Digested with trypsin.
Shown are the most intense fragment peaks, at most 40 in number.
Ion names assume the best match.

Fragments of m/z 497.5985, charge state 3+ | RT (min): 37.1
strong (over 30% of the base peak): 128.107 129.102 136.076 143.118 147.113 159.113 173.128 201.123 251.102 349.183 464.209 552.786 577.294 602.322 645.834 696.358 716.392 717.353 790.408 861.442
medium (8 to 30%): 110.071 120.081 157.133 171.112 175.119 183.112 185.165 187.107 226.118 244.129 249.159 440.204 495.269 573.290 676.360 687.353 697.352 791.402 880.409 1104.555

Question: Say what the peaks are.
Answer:
175.119,y1 +R
349.183,y3 +SS
464.209,y4 +D
577.294,y5 +L
676.360,y6 +V
790.408,y7 +N
861.442,y8 +A
495.269,y9++ +K
1104.555,y10 +D
552.786,y10++
602.322,y11++ +V
645.834,y12++ +S
696.358,y13++ +T
201.123,b2 +VT
687.353,y13-H2O++
183.112,b2-H2O
173.128,a2
159.113,internal SV-CO
187.107,internal SV
244.129,internal DK

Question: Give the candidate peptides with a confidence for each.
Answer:
* VTSVDKANVLDSSR, 99%